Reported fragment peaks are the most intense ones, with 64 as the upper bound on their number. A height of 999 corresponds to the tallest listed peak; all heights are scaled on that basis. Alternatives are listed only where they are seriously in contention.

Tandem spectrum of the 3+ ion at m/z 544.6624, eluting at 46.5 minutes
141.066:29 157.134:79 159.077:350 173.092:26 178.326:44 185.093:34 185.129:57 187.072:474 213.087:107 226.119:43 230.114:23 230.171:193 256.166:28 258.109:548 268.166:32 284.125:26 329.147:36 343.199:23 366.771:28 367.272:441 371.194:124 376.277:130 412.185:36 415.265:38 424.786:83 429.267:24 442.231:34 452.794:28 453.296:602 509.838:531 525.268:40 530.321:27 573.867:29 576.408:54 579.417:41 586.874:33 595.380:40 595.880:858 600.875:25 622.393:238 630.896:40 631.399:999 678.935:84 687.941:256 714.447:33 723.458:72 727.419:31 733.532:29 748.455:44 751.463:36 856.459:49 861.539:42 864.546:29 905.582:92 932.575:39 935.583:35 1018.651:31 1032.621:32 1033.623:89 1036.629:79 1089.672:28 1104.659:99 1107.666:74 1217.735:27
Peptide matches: {"DAALATALGDK[+229.1629]K[+229.1629]": "99%"}
Elemental formula: C66[13C]8H128N16[15N]2O22
Intensity explained: 81%
Bond coverage: 9 of 11
Protein: Lamin-B1 (LMNB1, P20700)
Residues the ladder does not order: D1-A2, T6-A7
What each peak is: int. AL-CO (157.134), a2 (159.077), int. AT (173.092), int. AL (185.129), b2 (187.072), a3 (230.114), whole tag (230.171), int. AAL (256.166), b3 (258.109), a4 (343.199), y2++ (367.272), b4 (371.194), y1 (376.277), y3++ (424.786), b5 (442.231), y4++ (453.296), y5++ (509.838), b6-H2O (525.268), y7-H2O++ (586.874), y7++ (595.880), y8-H2O++ (622.393), y8++ (631.399), y9-H2O++ (678.935), y9++ (687.941), y10-H2O++ (714.447), y10++ (723.458), y2 (733.532), y4 (905.582)

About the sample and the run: Sample source (organism): Homo sapiens. Experimental condition: material: cultured cells. Protease for the digest: trypsin. Mass spectrometer: Orbitrap Fusion Lumos. Fragmentation method: HCD.